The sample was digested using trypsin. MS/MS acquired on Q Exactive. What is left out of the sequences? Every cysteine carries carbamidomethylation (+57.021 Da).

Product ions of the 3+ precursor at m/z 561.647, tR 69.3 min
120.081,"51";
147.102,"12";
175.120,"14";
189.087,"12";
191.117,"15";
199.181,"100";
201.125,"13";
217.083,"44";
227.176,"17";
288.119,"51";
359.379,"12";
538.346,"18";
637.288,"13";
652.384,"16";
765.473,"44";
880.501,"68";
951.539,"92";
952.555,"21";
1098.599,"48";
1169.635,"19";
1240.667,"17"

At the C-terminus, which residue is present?
It is arginine (R).

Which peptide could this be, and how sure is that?
LLSEAAFADINHLLR [99%]

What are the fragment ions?
a2 = 199.181; y8 = 951.539; y7 = 880.501; F immonium = 120.081; SEA internal = 288.119; y9 = 1098.599; SE internal = 217.083; y6 = 765.473; y10 = 1169.635; y4 = 538.346; y11 = 1240.667; b2 = 227.176; y5 = 652.384; y1 = 175.120; LS internal = 201.125; SE-CO internal = 189.087

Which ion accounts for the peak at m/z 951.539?
The ion y8 gives the peak at m/z 951.539; it corresponds to the last 8 residues (ADINHLLR), charge 1+.

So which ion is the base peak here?
Peak m/z 199.181 -> a2: the first 2 residues (LL), charge 1+, minus CO.